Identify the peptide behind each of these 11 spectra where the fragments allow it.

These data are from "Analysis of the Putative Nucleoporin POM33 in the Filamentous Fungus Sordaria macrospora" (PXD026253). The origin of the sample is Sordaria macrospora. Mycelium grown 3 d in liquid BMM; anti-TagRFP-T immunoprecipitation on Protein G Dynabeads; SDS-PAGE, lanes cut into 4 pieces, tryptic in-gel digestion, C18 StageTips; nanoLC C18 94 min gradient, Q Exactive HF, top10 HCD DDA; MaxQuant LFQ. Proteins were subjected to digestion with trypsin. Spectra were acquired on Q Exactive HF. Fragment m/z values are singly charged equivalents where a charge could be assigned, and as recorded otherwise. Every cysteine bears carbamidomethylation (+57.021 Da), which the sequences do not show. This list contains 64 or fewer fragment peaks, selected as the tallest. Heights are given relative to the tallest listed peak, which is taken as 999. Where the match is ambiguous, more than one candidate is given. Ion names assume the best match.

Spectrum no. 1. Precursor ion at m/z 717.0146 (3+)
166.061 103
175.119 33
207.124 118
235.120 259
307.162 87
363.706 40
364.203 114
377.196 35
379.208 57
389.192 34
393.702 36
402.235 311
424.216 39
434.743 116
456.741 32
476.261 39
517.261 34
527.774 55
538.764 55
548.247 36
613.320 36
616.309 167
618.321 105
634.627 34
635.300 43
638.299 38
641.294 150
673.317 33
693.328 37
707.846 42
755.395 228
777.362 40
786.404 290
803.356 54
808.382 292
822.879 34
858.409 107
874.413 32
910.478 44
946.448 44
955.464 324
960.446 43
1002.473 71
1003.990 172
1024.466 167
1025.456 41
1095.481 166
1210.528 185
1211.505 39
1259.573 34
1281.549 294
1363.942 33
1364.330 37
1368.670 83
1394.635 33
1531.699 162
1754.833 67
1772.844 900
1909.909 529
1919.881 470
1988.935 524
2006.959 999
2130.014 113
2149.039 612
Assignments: 402.235 (y4), 517.261 (y5 +D), 618.321 (y6 +T), 786.404 (y8 +PA), 393.702 (y8++), 1024.466 (y10 +SE[Cation:Na]), 1095.481 (y11 +A), 548.247 (y11++), 1210.528 (y12 +D), 1281.549 (y13 +A), 641.294 (y13++), 1394.635 (y14 +L), 822.879 (y16++ +IH), 858.409 (y17++ +A), 1772.844 (y18 +G), 1909.909 (y19 +H), 955.464 (y19++), 2006.959 (y20 +P), 1003.990 (y20++), 377.196 (b4), 755.395 (b8), 434.743 (b9++ +L), 527.774 (b11++ +AD), 1531.699 (b16), 874.413 (b18++ +TD), 1754.833 (y18-H2O), 946.448 (y19-H2O++), 1988.935 (y20-H2O), 673.317 (b14-H2O++), 2149.039 (prec), 207.124 (PH-CO internal), 235.120 (PH internal), 379.208 (HGAI internal), 476.261 (PHGAI internal), 613.320 (PHGAIH internal)
Best match: AAPHGAIHLADASEPATDGPTK and a sodium ion in place of a proton (+21.982 Da), position not fixed by the fragments [strong]

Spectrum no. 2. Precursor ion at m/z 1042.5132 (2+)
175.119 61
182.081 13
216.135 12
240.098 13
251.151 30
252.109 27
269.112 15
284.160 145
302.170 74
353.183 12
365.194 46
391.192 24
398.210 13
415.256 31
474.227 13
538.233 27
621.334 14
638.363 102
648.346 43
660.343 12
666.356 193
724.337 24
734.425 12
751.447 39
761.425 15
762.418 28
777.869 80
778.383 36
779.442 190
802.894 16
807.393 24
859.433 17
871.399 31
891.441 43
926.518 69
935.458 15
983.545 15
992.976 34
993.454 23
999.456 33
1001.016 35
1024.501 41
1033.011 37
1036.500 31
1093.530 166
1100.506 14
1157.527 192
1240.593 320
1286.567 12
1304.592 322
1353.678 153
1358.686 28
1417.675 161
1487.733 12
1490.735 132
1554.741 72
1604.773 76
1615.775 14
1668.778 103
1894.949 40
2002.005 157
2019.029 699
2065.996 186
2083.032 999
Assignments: 175.119 (y1 +R), 391.192 (y3 +SE), 538.233 (y4 +M[Oxidation]), 724.337 (y6 +SV), 871.399 (y7 +F), 999.456 (y8 +Q), 1100.506 (y9 +T), 1157.527 (y10 +G), 1304.592 (y11 +F), 1417.675 (y12 +L), 1554.741 (y13 +H), 777.869 (y13++), 1668.778 (y14 +N), 891.441 (y15++ +L), 1894.949 (y16 +L), 302.170 (b3 +STL), 415.256 (b4 +L), 666.356 (b6 +NH), 779.442 (b7 +L), 926.518 (b8 +F), 983.545 (b9 +G), 935.458 (y8-CH4SO), 1036.500 (y9-CH4SO), 1093.530 (y10-CH4SO), 1240.593 (y11-CH4SO), 1286.567 (y11-H2O), 1353.678 (y12-CH4SO), 1490.735 (y13-CH4SO), 1604.773 (y14-CH4SO), 859.433 (y15-CH4SO++), 284.160 (b3-H2O), 648.346 (b6-H2O), 761.425 (b7-H2O), 762.418 (b7-NH3), 638.363 (a6), 751.447 (a7), 1033.011 (prec-H2O++), 2083.032 (prec), 365.194 (LNH internal)
Best match: STLLNHLFGTQFSVM[Oxidation]SER as its M+1 isotope [strong]

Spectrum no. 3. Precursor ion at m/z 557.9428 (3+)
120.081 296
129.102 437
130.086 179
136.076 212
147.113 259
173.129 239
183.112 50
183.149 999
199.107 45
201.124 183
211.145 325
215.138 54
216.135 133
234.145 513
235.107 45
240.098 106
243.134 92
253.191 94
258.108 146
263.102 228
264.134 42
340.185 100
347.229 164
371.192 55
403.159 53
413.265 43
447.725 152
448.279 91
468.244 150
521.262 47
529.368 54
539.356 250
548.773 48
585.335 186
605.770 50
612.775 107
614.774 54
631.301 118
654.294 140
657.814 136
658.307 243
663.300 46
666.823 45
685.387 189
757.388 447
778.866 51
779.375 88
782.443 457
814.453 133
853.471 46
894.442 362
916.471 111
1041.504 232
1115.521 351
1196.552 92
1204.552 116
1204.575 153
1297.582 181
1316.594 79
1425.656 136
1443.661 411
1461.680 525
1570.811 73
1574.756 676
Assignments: 147.113 (y1 +K), 234.145 (y2 +S), 347.229 (y3 +L), 448.279 (y4 +T), 585.335 (y5 +H), 757.388 (y7 +GD), 894.442 (y8 +H), 447.725 (y8++), 1041.504 (y9 +F), 521.262 (y9++), 1204.575 (y10 +Y), 666.823 (y11++ +Q), 1461.680 (y12 +E), 1574.756 (y13 +L), 211.145 (b2 +PL), 340.185 (b3 +E), 468.244 (b4 +Q), 631.301 (b5 +Y), 612.775 (b10++), 663.300 (b11++ +T), 129.102 (y1-H2O), 130.086 (y1-NH3), 216.135 (y2-H2O), 657.814 (y11-H2O++), 658.307 (y11-NH3++), 1443.661 (y12-H2O), 778.866 (y13-H2O++), 779.375 (y13-NH3++), 654.294 (b11-H2O++), 183.149 (a2), 173.129 (LS-CO internal), 183.112 (LS-H2O internal), 201.124 (LS internal), 215.138 (TL internal), 240.098 (EQ-H2O internal), 243.134 (LE internal), 258.108 (EQ internal), 371.192 (LEQ internal), 120.081 (immonium F), 136.076 (immonium Y)
Best match: PLEQYFHGDHTLSK [very strong]

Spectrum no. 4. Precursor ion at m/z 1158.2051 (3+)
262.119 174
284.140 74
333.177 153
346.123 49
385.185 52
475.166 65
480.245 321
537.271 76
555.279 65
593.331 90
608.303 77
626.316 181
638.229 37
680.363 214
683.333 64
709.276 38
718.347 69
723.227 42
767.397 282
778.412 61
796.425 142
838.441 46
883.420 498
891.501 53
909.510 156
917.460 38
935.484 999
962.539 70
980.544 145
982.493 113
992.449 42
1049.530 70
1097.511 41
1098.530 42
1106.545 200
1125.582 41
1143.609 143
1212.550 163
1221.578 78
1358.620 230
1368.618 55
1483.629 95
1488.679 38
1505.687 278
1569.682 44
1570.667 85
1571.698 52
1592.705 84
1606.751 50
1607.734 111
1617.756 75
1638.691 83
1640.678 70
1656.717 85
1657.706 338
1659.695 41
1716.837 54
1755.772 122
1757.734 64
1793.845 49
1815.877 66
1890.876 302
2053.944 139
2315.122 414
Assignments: 333.177 (y3 +DAK), 480.245 (y4 +F), 593.331 (y5 +I), 680.363 (y6 +S), 767.397 (y7 +S), 838.441 (y8 +A), 935.484 (y9 +P), 1049.530 (y10 +N), 1106.545 (y11 +G), 1221.578 (y12 +N[Deamidated]), 1368.618 (y13 +M[Oxidation]), 1483.629 (y14 +D), 1570.667 (y15 +S), 1657.706 (y16 +S), 555.279 (b6), 626.316 (b7 +A), 683.333 (b8 +G), 796.425 (b9 +I), 909.510 (b10 +L), 980.544 (b11 +A), 1143.609 (b12 +Y), 1617.756 (b16), 1716.837 (b17 +V), 1640.678 (y16-NH3), 537.271 (b6-H2O), 608.303 (b7-H2O), 778.412 (b9-H2O), 891.501 (b10-H2O), 962.539 (b11-H2O), 1125.582 (b12-H2O), 346.123 (TED internal), 475.166 (TEDE internal)
Best match: ASEGPLAGILAYTEDEVVSSDM[Oxidation]N[Deamidated]GNPASSIFDAK [very strong]

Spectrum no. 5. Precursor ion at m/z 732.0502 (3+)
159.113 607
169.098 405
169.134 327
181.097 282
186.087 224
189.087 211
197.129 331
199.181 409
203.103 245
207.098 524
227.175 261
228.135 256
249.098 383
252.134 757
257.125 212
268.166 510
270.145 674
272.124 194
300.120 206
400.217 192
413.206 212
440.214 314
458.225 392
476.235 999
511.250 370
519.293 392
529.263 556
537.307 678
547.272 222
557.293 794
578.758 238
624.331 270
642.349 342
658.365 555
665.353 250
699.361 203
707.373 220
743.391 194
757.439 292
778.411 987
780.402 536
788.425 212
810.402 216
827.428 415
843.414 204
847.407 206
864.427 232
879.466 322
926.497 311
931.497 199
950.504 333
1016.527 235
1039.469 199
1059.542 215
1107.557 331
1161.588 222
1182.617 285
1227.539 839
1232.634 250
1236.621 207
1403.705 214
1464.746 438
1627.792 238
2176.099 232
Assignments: 207.098 (y2 +TS), 476.235 (y5 +PAT), 547.272 (y6 +A), 743.391 (y8 +PV), 400.217 (b4), 529.263 (b5 +E), 642.349 (b6 +L), 699.361 (b7 +G), 827.428 (b8 +Q), 926.497 (b9 +V), 1182.617 (b11 +QQ), 189.087 (y2-H2O), 458.225 (y5-H2O), 511.250 (b5-H2O), 624.331 (b6-H2O), 810.402 (b8-NH3), 252.134 (PTA-H2O internal), 268.166 (APV internal), 270.145 (PTA internal), 537.307 (PTAPVA internal)
Best match: LSQAELGQVQQPTAPVAPATTS [very strong]

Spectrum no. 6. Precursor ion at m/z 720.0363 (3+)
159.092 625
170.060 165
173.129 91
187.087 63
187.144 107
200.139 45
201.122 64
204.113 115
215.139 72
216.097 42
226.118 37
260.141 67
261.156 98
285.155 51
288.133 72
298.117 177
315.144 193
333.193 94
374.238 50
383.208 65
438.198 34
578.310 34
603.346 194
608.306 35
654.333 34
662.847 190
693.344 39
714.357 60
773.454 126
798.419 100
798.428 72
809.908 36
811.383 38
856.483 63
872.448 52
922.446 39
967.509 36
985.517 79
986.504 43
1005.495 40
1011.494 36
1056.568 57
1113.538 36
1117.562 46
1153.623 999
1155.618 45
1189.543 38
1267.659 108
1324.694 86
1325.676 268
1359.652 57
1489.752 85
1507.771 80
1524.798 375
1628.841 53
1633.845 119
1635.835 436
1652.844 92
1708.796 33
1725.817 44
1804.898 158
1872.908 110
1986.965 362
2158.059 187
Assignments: 333.193 (y2 +WK), 798.428 (y6), 1628.841 (y13), 872.448 (y14++ +D), 1872.908 (y15 +E), 1986.965 (y16 +N), 285.155 (b3 +GLN), 1189.543 (b10), 1359.652 (b12 +AV), 1725.817 (b15 +HQT), 1708.796 (b15-NH3), 159.092 (immonium W)
Best match: GLNEDIFRDEAVHQTVWK as its M+1 isotope [weak]

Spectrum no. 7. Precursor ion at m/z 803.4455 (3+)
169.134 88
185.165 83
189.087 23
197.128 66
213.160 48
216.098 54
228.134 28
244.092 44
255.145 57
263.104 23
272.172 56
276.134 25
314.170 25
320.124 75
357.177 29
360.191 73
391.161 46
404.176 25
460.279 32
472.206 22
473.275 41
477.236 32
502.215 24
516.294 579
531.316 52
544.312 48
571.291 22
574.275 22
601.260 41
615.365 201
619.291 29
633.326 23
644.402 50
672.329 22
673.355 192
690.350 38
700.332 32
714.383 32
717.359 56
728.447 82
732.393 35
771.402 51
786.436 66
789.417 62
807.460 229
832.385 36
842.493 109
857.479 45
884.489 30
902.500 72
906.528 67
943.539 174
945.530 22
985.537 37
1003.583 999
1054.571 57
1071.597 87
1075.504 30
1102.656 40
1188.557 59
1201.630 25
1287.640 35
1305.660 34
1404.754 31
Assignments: 460.279 (y4), 531.316 (y5 +A), 644.402 (y6 +L), 807.460 (y7 +Y), 906.528 (y8 +V), 1003.583 (y9 +P), 1102.656 (y10 +V), 213.160 (b2 +VL), 633.326 (b6), 732.393 (b7 +V), 789.417 (b8 +G), 902.500 (b9 +I), 1305.660 (b13), 1404.754 (b14 +V), 714.383 (b7-H2O), 771.402 (b8-H2O), 884.489 (b9-H2O), 985.537 (b10-H2O), 1287.640 (b13-H2O), 185.165 (a2), 169.134 (VP-CO internal), 189.087 (TS internal), 197.128 (VP internal), 216.098 (SQ internal), 228.134 (QV internal), 314.170 (LAE internal), 320.124 (N[Deamidated]GF internal), 360.191 (PVY internal), 404.176 (TSSQ internal), 473.275 (PVYL internal), 477.236 (YLAE internal), 544.312 (PVYLA internal), 673.355 (PVYLAE internal)
Best match: VLN[Deamidated]GFTVGITSSQVPVYLAEIAK as its M+1 isotope [strong]

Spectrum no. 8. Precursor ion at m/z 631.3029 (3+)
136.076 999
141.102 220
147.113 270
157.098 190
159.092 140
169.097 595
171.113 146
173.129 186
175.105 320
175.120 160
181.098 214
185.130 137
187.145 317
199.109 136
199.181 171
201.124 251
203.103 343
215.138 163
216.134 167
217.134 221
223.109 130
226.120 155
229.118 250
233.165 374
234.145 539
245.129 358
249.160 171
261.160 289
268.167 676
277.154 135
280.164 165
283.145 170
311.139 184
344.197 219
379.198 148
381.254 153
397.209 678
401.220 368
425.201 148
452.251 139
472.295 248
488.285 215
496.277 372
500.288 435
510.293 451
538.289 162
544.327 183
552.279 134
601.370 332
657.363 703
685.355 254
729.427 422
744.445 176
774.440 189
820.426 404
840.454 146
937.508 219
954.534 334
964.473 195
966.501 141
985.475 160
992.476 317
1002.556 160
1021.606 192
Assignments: 147.113 (y1 +K), 425.201 (y3 +YN[Deamidated]), 538.289 (y4 +L), 685.355 (y5 +F), 992.476 (y8 +GSY), 203.103 (b2 +TT), 452.251 (b5-H2O), 175.105 (a2), 136.076 (immonium Y)
Best match: TTPAVLDSDGSYFLYN[Deamidated]K [moderate]

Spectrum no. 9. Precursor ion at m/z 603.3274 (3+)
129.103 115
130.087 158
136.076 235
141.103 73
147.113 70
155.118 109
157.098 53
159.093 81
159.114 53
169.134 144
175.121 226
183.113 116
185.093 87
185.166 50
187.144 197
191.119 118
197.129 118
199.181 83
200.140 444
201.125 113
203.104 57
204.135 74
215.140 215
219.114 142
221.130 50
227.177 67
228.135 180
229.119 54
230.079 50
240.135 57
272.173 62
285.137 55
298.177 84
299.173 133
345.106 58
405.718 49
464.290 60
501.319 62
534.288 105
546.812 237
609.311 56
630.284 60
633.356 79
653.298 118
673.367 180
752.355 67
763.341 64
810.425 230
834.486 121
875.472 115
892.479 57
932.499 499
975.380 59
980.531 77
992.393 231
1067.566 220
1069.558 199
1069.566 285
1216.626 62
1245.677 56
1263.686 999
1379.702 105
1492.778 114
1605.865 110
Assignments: 175.121 (y1 +R), 875.472 (y8), 932.499 (y9 +G), 1069.558 (y10 +H), 1216.626 (y11 +F), 1379.702 (y12 +Y), 1492.778 (y13 +L), 1605.865 (y14 +L), 203.104 (b2 +TT), 185.093 (b2-H2O), 298.177 (b3-H2O), 136.076 (immonium Y)
Best match: TTLLYFHGGGYVNPLR [strong]
Looks chimeric with: NIAFVPVSGLHGDNLVR, 3+, precursor 603.33. Ions: 228.135 (b2), 299.173 (b3), 501.319 (y4), 673.367 (y6), 810.425 (y7), 980.531 (y9), 1067.566 (y10), 1263.686 (y12)

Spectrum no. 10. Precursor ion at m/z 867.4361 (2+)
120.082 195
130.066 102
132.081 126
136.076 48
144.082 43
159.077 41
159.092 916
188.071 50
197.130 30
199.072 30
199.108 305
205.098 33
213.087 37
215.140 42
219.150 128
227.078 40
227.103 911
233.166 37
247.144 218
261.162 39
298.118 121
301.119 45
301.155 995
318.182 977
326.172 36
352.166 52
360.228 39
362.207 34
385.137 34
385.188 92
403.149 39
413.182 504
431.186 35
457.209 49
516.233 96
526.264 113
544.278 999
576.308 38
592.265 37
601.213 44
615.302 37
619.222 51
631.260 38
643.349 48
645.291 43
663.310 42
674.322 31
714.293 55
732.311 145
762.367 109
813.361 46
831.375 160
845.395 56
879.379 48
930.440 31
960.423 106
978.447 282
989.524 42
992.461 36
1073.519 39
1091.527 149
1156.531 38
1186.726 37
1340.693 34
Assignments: 318.182 (y2 +WL), 544.278 (y4 +PE), 643.349 (y5 +V), 247.144 (b2 +VF), 360.228 (b3 +I), 576.308 (b5 +TD), 762.367 (b7 +DA), 978.447 (b9 +TD), 1091.527 (b10 +L), 526.264 (y4-H2O), 960.423 (b9-H2O), 1073.519 (b10-H2O), 219.150 (a2), 197.130 (VP internal), 199.108 (PE-CO internal), 215.140 (IT internal), 227.103 (PE internal), 233.166 (FI-CO internal), 261.162 (FI internal), 326.172 (VPE internal), 362.207 (FIT internal), 403.149 (TDDA internal), 413.182 (PEW internal), 120.082 (immonium F), 159.092 (immonium W)
Best match: VFITDDATDLVPEWL [very strong]

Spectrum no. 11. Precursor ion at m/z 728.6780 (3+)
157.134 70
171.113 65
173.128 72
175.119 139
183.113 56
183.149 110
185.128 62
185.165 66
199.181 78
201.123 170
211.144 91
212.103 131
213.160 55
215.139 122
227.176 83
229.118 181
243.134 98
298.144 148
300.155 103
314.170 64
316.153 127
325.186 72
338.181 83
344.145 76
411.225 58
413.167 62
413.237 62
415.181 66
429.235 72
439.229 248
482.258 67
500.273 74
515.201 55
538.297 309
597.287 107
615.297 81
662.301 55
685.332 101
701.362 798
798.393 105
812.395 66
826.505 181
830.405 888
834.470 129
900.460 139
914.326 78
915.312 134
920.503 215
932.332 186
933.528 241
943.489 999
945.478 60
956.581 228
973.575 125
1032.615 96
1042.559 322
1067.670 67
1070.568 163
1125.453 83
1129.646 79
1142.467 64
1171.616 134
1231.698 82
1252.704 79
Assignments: 175.119 (y1 +R), 338.181 (y2 +Y), 439.229 (y3 +T), 538.297 (y4 +V), 701.362 (y5 +Y), 830.405 (y6 +E), 943.489 (y7 +L), 1042.559 (y8 +V), 1252.704 (y10 +PL), 932.332 (b8), 1142.467 (b10 +PL), 812.395 (y6-H2O), 914.326 (b8-H2O), 915.312 (b8-NH3), 1125.453 (b10-NH3), 173.128 (VT-CO internal), 183.113 (VT-H2O internal), 183.149 (PL-CO internal), 185.165 (LV-CO internal), 201.123 (VT internal), 211.144 (PL internal), 213.160 (LV internal), 215.139 (LE-CO internal), 243.134 (LE internal)
Best match: EWTN[Deamidated]NDNGPLVLEYVTYR [very weak] or EWTNN[Deamidated]DNGPLVLEYVTYR [very weak] or EWTNNDN[Deamidated]GPLVLEYVTYR [very weak]
Same sequence; the site is what is uncertain.